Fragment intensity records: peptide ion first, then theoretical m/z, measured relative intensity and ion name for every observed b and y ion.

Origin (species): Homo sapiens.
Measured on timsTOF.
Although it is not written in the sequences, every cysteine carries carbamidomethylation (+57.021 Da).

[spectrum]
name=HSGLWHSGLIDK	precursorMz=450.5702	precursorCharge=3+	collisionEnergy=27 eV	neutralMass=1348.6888
Product m/z & RelativeIntensity (%) & assignment \\
225.098 & 33 & b2 \\
262.140 & 23 & y2 \\
282.120 & 67 & b3 \\
359.675 & 33 & b6++ \\
375.224 & 44 & y3 \\
385.214 & 52 & y7++ \\
395.204 & 71 & b4 \\
403.191 & 81 & b7++ \\
431.701 & 68 & b8++ \\
478.253 & 42 & y8++ \\
488.243 & 49 & b9++ \\
488.308 & 40 & y4 \\
544.785 & 33 & b10++ \\
545.329 & 31 & y5 \\
563.306 & 34 & y10++ \\
581.283 & 100 & b5 \\
602.299 & 58 & b11++ \\
606.822 & 68 & y11++ \\
632.361 & 48 & y6 \\
718.342 & 44 & b6 \\
769.420 & 38 & y7 \\
805.374 & 23 & b7 \\
862.395 & 41 & b8 \\
955.500 & 27 & y8 \\

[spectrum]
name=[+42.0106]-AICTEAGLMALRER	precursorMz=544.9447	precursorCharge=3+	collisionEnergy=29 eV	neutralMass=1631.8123
Product m/z & RelativeIntensity (%) & assignment \\
473.269 & 75 & y8++ \\
573.308 & 69 & y10++ \\
573.347 & 28 & y4 \\
617.260 & 73 & b5 \\
644.384 & 100 & y5 \\
688.297 & 81 & b6 \\
945.530 & 55 & y8 \\
989.443 & 76 & b9 \\

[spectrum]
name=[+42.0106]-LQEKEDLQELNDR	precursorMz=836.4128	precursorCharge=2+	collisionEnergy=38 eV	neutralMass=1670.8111
Product m/z & RelativeIntensity (%) & assignment \\
290.146 & 100 & y2 \\
404.189 & 68 & y3 \\
413.203 & 53 & b3 \\
517.273 & 71 & y4 \\
541.298 & 45 & b4 \\
646.315 & 57 & y5 \\
670.341 & 35 & b5 \\
774.374 & 38 & y6 \\
785.368 & 81 & b6 \\
887.458 & 70 & y7 \\
898.452 & 34 & b7 \\
1002.485 & 21 & y8 \\
1026.510 & 24 & b8 \\
1131.528 & 37 & y9 \\
1155.553 & 31 & b9 \\
1259.623 & 27 & y10 \\
1388.665 & 41 & y11 \\

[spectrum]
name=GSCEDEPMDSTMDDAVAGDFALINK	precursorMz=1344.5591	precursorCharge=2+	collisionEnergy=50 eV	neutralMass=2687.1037
Product m/z & RelativeIntensity (%) & assignment \\
305.091 & 78 & b3 \\
374.240 & 69 & y3 \\
558.361 & 33 & y5 \\
678.204 & 55 & b6 \\
705.429 & 100 & y6 \\
820.456 & 42 & y7 \\
877.478 & 30 & y8 \\
948.515 & 54 & y9 \\
1047.583 & 19 & y10 \\
1348.674 & 26 & y13 \\
1641.535 & 49 & b15 \\

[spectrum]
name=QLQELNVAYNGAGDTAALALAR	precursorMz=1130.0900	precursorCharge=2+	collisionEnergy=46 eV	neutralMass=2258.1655
Product m/z & RelativeIntensity (%) & assignment \\
370.208 & 68 & b3 \\
430.277 & 62 & y4 \\
499.251 & 32 & b4 \\
612.335 & 44 & b5 \\
614.398 & 84 & y6 \\
685.436 & 64 & y7 \\
726.378 & 100 & b6 \\
786.483 & 34 & y8 \\
825.446 & 40 & b7 \\
896.484 & 50 & b8 \\
958.532 & 59 & y10 \\
1059.547 & 28 & b9 \\
1086.590 & 27 & y12 \\
1173.590 & 45 & b10 \\
1200.633 & 40 & y13 \\
1301.648 & 35 & b12 \\
1363.696 & 43 & y14 \\
1434.734 & 24 & y15 \\
1574.745 & 41 & b15 \\

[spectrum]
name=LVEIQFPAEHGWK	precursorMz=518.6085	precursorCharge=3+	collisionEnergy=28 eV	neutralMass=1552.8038
Product m/z & RelativeIntensity (%) & assignment \\
333.192 & 41 & y2 \\
342.202 & 45 & b3 \\
390.214 & 23 & y3 \\
412.706 & 35 & y7++ \\
455.286 & 34 & b4 \\
486.240 & 36 & y8++ \\
527.273 & 27 & y4 \\
606.812 & 50 & y10++ \\
656.315 & 17 & y5 \\
671.333 & 30 & y11++ \\
720.867 & 24 & y12++ \\
727.352 & 40 & y6 \\
730.413 & 23 & b6 \\
824.405 & 100 & y7 \\
971.473 & 30 & y8 \\
1099.532 & 21 & y9 \\

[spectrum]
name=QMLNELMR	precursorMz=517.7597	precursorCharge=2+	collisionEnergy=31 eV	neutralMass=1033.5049
Product m/z & RelativeIntensity (%) & assignment \\
260.106 & 5 & b2 \\
306.159 & 14 & y2 \\
373.190 & 11 & b3 \\
419.243 & 25 & y3 \\
548.286 & 14 & y4 \\
662.329 & 41 & y5 \\
775.413 & 100 & y6 \\
860.400 & 6 & b7 \\
906.454 & 7 & y7 \\